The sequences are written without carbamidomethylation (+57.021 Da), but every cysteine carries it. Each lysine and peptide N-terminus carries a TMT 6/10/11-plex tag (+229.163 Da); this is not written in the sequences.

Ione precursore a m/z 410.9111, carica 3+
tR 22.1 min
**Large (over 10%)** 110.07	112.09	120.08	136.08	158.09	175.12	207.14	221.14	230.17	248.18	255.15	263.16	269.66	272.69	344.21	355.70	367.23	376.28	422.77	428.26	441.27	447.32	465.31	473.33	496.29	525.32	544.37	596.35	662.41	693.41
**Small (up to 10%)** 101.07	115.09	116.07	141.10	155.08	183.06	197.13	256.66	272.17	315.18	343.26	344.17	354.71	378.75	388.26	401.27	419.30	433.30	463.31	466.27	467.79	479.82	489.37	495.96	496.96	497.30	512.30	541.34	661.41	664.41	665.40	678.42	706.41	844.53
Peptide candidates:
  GGPPPAPGVPR	secure, 99%
Molecular formula: C53[13C]4H92N15[15N]O14; Precursor error: +2.5 ppm; Matched intensity: 40%; Cleavages seen: 8 of 10; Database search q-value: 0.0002; Species: Rattus norvegicus; Neutral mass: 1229.711 Da
Fragment assignments:
ion	m/z
immonium R-17	112.09
y1-17	158.09
y1	175.12
whole tag	230.17
y2-17	255.15
y5(2+)	263.16
y2	272.17
b2	344.21
y4	428.26
b3	441.27
y5	525.32
y6	596.35
a6	678.42
y7	693.41
b6	706.41

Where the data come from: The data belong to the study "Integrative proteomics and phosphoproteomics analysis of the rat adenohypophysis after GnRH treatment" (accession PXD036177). This one is from Rattus norvegicus. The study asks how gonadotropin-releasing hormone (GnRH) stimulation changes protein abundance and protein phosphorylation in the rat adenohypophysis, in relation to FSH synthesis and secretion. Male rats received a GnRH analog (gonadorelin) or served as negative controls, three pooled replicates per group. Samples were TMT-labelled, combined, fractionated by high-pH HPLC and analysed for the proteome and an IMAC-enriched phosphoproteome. Sample details: material: adenohypophysis; multiplexed conditions: negative control and GnRH (gonadorelin) treated. The peptides result from digestion with trypsin. MS2 spectra: HCD, acquired on Q Exactive HF.